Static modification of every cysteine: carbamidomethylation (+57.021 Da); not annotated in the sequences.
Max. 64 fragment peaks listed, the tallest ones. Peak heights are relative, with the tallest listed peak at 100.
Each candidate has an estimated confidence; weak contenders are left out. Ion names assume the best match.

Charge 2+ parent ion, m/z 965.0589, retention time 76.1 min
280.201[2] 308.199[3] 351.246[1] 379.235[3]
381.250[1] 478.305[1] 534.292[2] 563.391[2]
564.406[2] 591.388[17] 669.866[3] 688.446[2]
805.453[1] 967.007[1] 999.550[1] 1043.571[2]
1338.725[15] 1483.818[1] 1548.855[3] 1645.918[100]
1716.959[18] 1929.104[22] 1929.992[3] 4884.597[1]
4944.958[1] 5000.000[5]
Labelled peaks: 308.20 -> int(PPL) | 379.24 -> int(IAPP) | 381.25 -> b4 | 478.31 -> b5 | 534.29 -> y5 | 563.39 -> a6 | 591.39 -> b6 | 669.87 -> y13 2+ | 688.45 -> b7 | 1043.57 -> y10 | 1338.73 -> y13 | 1548.86 -> y15 | 1645.92 -> y16 | 1716.96 -> y17 | 1929.10 -> p
Top candidate: VIAPPLPPTGPLEISNVSK (prob. 0.85); alternatively VIAPPLPPTGPLDISNISK (prob. 0.05)
Another sequence also explains some of the peaks.
Elemental formula: C89H149N21O26
Calculated monoisotopic mass: 1928.0983 Da
Error: +2.6 ppm
Cleavages seen: 8 of 18
Neutral mass: 1928.103 Da
Order not fixed by the main ion series: V1-I2, P8-T9, G10-I14, S15-K19

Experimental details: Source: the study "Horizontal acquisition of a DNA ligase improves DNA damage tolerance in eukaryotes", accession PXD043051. The sample was prepared from Adineta vaga. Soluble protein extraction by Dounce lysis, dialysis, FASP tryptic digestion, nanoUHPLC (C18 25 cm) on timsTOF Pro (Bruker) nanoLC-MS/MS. Sample conditions: material: whole animal soluble protein extract. Enzyme used for proteolysis: trypsin. Acquired on timsTOF Pro.